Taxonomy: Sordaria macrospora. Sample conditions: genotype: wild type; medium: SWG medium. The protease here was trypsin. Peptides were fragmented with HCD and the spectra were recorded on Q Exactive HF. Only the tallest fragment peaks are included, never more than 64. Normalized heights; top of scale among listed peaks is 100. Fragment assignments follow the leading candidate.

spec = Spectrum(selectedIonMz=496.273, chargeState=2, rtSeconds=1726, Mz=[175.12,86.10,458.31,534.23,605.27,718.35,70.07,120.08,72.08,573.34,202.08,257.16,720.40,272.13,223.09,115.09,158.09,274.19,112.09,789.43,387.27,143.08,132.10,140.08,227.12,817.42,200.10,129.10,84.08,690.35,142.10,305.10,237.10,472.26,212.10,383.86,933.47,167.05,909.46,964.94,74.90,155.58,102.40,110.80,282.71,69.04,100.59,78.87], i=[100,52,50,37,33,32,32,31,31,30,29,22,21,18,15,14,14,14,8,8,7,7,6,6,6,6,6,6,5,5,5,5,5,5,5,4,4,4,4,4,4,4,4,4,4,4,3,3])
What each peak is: imm(V) at 72.08, imm(L/I) at 86.10, imm(R-NH3) at 112.09, imm(F) at 120.08, y1-NH3 at 158.09, y1 at 175.12, y2-NH3 at 257.16, b2 at 272.13, y2 at 274.19, y3 at 387.27, y4 at 458.31, b4 at 534.23, y5 at 573.34, b5 at 605.27, a6 at 690.35, b6 at 718.35, y6 at 720.40, a7 at 789.43, b7 at 817.42
What it could be:
1) [Formyl]-SRFDAIVR | 0.75
2) S[Formyl]RFDAIVR | 0.15
Source protein: 60S ribosomal protein L11 (SMACR_05964, A0A8S8ZY52)
Taxon: Sordaria macrospora